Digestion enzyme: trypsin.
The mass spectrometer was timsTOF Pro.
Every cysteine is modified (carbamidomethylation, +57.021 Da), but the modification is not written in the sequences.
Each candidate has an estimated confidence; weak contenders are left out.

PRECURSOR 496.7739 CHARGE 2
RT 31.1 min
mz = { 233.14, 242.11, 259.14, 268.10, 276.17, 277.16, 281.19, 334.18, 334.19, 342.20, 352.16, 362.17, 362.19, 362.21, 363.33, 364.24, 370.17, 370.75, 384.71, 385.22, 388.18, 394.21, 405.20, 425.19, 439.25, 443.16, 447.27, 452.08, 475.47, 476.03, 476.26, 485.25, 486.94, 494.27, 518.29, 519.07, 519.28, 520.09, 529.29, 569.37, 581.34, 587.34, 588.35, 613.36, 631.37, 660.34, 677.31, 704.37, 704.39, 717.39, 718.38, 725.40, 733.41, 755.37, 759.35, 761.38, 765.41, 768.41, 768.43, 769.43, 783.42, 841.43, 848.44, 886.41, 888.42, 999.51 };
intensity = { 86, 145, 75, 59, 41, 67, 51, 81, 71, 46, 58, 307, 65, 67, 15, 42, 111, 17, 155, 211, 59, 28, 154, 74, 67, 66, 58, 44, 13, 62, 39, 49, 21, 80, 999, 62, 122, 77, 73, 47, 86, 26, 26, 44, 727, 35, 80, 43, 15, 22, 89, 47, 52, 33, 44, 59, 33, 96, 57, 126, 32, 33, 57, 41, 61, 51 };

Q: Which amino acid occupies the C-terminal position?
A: Arginine [R].

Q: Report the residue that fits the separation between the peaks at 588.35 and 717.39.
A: Observed difference: 129.04. Matching residue: glutamate (E). Residue mass: 129.04.

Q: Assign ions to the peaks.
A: y2-NH3 at 259.14, y2 at 276.17, a3 at 334.19, b3 at 362.19, y6 2+ at 384.71, y3-NH3 at 388.18, y3 at 405.20, y4 at 518.29, b5 at 588.35, y5-H2O at 613.36, y5 at 631.37, b6 at 717.39, y6 at 768.43

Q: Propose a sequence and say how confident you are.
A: [Gln->pyro-Glu]-QIHILETR, probability 0.98

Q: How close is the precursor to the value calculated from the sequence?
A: Referenced to the computed m/z of 496.7798, the error is -11.9 ppm.

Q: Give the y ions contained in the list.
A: y2, y3, y4, y5 and y6.

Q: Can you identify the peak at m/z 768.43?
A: Ion y6 is the peak at m/z 768.43: the last 6 residues (HILETR), charge 1+.